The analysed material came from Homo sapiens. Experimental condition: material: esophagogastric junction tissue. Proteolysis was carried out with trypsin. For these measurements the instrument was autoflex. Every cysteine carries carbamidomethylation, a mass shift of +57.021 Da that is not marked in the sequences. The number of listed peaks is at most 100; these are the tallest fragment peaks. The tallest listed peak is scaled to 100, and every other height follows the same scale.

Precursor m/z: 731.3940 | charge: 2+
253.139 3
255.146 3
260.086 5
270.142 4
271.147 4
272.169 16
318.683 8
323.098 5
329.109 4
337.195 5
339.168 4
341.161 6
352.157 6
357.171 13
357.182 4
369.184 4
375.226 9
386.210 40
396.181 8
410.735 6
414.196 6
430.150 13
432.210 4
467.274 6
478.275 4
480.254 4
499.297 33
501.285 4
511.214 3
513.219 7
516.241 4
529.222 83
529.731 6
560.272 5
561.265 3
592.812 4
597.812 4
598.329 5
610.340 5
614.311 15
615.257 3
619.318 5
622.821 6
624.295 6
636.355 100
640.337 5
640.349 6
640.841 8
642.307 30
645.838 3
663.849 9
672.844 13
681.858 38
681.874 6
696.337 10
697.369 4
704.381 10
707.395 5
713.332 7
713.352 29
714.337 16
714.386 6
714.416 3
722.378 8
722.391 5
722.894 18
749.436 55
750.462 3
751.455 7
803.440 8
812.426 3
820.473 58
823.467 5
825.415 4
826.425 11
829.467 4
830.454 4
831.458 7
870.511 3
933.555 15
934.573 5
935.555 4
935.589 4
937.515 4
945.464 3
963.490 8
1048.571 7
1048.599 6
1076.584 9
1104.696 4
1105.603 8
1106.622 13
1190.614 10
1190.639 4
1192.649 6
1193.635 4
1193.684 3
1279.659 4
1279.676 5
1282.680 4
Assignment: [Delta:H(2)C(2)]-VGSSGDIALHINPR
Probability: 40%
Not ruled out: nothing close
Measured neutral mass: 1460.773 Da
Explained peaks:
- 272.169: y2+
- 386.210: y3+
- 499.297: y4+
- 636.355: y5+
- 749.436: y6+
- 820.473: y7+
- 410.735: y7++
- 933.555: y8+
- 467.274: y8++
- 1048.599: y9+
- 1105.603: y10+
- 1192.649: y11+
- 1279.676: y12+
- 640.337: y12++
- 270.142: b3+
- 357.182: b4+
- 414.196: b5+
- 529.222: b6+
- 642.307: b7+
- 713.352: b8+
- 826.425: b9+
- 963.490: b10+
- 1076.584: b11+
- 1190.614: b12+
- 255.146: y2-NH3+
- 369.184: y3-NH3+
- 619.318: y5-NH3+
- 803.440: y7-NH3+
- 339.168: b4-H2O+
- 396.181: b5-H2O+
- 511.214: b6-H2O+
- 624.295: b7-H2O+
- 945.464: b10-H2O+
- 614.311: a7+
- 1048.571: a11+
- 722.391: prec-H2O++
- 260.086: int SGD
- 478.275: int LHIN